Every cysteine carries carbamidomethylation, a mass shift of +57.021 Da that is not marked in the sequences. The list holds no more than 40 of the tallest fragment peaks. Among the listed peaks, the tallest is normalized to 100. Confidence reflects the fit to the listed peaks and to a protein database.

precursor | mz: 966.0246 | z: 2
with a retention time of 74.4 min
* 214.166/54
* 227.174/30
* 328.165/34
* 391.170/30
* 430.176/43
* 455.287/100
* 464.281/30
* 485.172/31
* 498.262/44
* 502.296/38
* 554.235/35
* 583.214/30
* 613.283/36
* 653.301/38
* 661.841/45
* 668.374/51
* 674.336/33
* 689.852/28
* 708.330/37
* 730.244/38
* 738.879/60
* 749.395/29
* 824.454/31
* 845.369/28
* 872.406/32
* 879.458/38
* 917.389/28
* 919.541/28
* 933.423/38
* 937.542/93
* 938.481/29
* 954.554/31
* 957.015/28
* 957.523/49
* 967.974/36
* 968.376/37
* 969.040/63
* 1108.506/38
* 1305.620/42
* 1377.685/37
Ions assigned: 455.287 b_4; 498.262 y_5; 668.374 y_7; 738.879 y_15^2; 824.454 y_9; 879.458 b_8; 919.541 y_10-H2O; 937.542 y_10; 957.015 p-H2O^2; 957.523 p-H2O^2 13C; 1377.685 y_14
Hits:
  LVEIVGMHDLGVGITLGAH [80%]

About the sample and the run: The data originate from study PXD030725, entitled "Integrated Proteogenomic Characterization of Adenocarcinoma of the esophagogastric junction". The origin of the sample is Homo sapiens. Sample details: material: esophagogastric junction tissue. Digestion was done with trypsin. Mass spectrometer used: autoflex.